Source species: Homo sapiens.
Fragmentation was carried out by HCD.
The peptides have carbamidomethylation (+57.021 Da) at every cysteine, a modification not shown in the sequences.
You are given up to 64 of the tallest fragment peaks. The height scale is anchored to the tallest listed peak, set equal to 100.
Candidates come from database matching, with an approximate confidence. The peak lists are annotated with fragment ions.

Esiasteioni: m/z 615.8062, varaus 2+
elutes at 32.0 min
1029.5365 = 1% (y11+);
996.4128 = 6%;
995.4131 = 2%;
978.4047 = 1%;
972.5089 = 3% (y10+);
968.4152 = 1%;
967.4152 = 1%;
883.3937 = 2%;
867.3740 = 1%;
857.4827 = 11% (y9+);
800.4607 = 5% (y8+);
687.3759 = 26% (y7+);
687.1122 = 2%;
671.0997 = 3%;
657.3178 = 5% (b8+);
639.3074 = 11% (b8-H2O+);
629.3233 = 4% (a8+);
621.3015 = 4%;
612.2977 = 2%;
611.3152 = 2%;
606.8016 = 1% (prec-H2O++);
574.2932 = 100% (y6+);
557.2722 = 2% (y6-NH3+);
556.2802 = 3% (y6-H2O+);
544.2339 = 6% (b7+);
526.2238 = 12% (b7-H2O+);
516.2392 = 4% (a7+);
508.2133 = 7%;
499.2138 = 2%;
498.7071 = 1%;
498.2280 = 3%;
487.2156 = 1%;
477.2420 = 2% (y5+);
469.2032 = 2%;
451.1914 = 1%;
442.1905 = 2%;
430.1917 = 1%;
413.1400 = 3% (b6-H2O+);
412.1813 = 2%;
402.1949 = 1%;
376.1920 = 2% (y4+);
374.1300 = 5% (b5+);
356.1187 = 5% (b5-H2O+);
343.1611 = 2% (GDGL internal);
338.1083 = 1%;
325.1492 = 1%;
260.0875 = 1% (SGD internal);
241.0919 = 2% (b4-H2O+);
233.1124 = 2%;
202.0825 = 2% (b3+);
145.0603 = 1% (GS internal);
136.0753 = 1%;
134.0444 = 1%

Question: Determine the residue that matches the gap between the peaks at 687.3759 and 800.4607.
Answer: The match is leucine or isoleucine (L/I): gap 113.0848, residue mass 113.0841.

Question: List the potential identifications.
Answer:
1. GGSGDGLIPTGSGR, 0.99

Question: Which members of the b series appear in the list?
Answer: b3, b5, b7 and b8.

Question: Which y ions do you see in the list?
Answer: y4, y5, y6, y7, y8, y9, y10 and y11.

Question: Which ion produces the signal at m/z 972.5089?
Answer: What appears at m/z 972.5089 is y10+, namely the last 10 residues (DGLIPTGSGR), charge 1+.

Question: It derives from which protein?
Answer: Arfaptin-2 (ARFIP2, P53365), residues 56 to 69.